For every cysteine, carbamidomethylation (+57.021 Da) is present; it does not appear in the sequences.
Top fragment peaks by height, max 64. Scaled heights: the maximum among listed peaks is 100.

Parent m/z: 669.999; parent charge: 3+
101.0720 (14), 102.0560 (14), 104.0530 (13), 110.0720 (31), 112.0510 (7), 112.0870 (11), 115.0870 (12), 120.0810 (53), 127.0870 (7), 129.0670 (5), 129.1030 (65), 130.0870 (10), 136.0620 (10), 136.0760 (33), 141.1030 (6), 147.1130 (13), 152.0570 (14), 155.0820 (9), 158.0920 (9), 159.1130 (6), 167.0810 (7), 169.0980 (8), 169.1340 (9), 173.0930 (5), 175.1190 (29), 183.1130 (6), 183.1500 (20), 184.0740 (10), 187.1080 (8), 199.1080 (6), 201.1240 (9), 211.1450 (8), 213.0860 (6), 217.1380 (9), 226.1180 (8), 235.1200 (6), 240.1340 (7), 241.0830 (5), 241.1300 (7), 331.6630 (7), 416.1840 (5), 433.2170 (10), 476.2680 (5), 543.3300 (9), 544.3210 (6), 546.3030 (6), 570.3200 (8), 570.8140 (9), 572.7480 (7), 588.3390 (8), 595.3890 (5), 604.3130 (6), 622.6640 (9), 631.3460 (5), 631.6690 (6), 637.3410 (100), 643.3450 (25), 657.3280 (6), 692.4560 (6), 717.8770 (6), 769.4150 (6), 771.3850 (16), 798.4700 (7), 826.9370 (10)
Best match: TRDNAVLGGVRPES[Phospho]LMGR (prob. 0.90)
Molecular formula: C79H139N28O29PS
Monoisotopic mass: 2006.9721 Da
Cleavages seen: 4 of 17
Measured neutral mass: 2006.975 Da
Residues the ladder does not order: T1-V6, L7-R11, P12-S14, L15-G17
Fragment matches: p-H3PO4+++ (637.3410); y1+ (175.1190); y7-H3PO4+ (771.3850); imm. E (102.0560); imm. M (104.0530); imm. R-NH3 (112.0870); y16-H3PO4++ (826.9370); y1-NH3+ (158.0920); b11++ (570.3200); b2-NH3+ (241.1300); b14-H3PO4++ (717.8770); y15-H3PO4++ (769.4150); b6+ (657.3280); y4+ (476.2680)

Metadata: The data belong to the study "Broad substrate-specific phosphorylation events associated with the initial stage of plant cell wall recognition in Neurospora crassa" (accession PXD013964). The sample was prepared from Neurospora crassa. Recorded for this sample: strain: FGSC 2489; genotype: wild type; medium: Vogel's salts, pre-grown on 2% sucrose; treatment: D-xylose; dose: 2 mM; time: 2 minute; extract: IMAC phosphopeptide enrichment. The protease here was trypsin. MS used: Q Exactive.